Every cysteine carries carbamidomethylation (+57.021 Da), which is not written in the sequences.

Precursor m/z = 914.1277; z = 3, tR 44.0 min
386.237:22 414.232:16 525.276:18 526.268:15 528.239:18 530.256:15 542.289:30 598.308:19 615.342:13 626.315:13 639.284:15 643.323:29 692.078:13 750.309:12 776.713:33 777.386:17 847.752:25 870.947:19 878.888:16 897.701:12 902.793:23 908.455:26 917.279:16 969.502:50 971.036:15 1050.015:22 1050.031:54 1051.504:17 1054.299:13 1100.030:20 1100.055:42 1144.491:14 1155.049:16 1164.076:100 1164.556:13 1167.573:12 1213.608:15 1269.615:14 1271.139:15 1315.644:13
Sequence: ISNVQTCPDESSSTLRPPTTLPALR, probability 0.90
PTMs: only the fixed ones | Monoisotopic mass: 2739.3861 Da | Explained intensity: 37% | Residues whose order the peaks leave open: I1-N3, T6-C7, P8-E10, S11-P18, T19-R25
What each peak is: 1164.076 = y21²⁺; 969.502 = y18²⁺; 1100.055 = y20²⁺; 542.289 = b5; 908.455 = prec-NH3³⁺; 386.237 = y7²⁺; 414.232 = b4; 1213.608 = y22²⁺; 1144.491 = b10; 626.315 = b6-NH3

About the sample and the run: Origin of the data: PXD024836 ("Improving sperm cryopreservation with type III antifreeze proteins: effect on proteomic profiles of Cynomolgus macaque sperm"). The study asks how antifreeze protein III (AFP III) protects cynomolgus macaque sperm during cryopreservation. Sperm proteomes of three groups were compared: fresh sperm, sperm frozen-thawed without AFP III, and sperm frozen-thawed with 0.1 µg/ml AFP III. Experimental condition: organism: Macaca fascicularis; material: sperm. Proteolytic enzyme: trypsin. Instrument | timsTOF Pro.